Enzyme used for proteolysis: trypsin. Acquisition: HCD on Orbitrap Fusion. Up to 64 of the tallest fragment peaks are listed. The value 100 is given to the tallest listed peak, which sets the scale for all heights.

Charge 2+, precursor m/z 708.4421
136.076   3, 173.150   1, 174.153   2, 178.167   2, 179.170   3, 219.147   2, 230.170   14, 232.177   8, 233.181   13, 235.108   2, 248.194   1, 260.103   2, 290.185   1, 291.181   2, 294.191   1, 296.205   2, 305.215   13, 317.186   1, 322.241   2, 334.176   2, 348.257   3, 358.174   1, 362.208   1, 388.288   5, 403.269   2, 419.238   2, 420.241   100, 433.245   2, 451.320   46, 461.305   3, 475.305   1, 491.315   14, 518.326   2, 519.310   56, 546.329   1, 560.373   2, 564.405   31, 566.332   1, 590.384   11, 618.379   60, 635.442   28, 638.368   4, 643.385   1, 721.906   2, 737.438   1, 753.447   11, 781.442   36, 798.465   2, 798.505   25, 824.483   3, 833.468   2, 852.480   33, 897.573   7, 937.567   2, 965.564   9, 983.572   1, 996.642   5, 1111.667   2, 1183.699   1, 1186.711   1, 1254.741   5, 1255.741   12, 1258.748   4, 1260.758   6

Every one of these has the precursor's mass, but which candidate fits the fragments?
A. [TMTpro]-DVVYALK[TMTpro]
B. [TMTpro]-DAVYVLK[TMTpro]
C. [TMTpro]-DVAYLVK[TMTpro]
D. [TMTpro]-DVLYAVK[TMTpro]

Best fit: A
Matching b and y ions: 12 for A, 6 for B, 6 for C and 6 for D.

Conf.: almost certain, 99%
Annotated peaks: 136.076 imm. Y, 235.108 YA internal, 305.215 whole tag, 334.176 VYA internal, 362.208 VVY internal, 420.241 b1, 433.245 VVYA internal, 451.320 y1, 491.315 a2, 519.310 b2, 564.405 y2, 590.384 a3, 618.379 b3, 635.442 y3, 753.447 a4, 781.442 b4, 798.505 y4, 824.483 a5, 852.480 b5, 897.573 y5, 937.567 a6, 965.564 b6, 996.642 y6